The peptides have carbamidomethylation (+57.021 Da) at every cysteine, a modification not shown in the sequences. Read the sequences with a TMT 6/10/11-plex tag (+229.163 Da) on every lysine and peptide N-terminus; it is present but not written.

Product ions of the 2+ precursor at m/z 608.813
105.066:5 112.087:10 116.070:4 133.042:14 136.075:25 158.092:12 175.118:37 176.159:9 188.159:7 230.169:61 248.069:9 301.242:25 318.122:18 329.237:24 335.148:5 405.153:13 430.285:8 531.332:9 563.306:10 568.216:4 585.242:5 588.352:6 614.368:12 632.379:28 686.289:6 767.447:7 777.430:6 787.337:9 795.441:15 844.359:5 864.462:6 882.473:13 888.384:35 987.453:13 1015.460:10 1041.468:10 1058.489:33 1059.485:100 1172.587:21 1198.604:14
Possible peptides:
* VTTTYSCR, high, 99%
Modified residues: only the fixed ones
Formula: C48[13C]4H86N13[15N]O17S
Bond coverage: 7 of 7
Order not fixed by the main ion series: none
Fragment matches: 112.087: imm. R-NH3, 133.042: imm. C(cam), 136.075: imm. Y, 158.092: y1-NH3, 175.118: y1, 230.169: tag ion, 248.069: SC internal, 301.242: a1, 318.122: y2-NH3, 329.237: b1, 335.148: y2, 405.153: y3-NH3, 430.285: b2, 531.332: b3, 568.216: y4-NH3, 585.242: y4, 614.368: b4-H2O, 632.379: b4, 686.289: y5, 767.447: a5, 777.430: b5-H2O, 787.337: y6, 795.441: b5, 864.462: b6-H2O, 882.473: b6, 888.384: y7

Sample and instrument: The sample originates from Nematostella vectensis. Conditions of this sample: material: decellularized mesoglea (extracellular matrix). Proteolytic enzyme: trypsin. For these measurements the instrument was Q Exactive.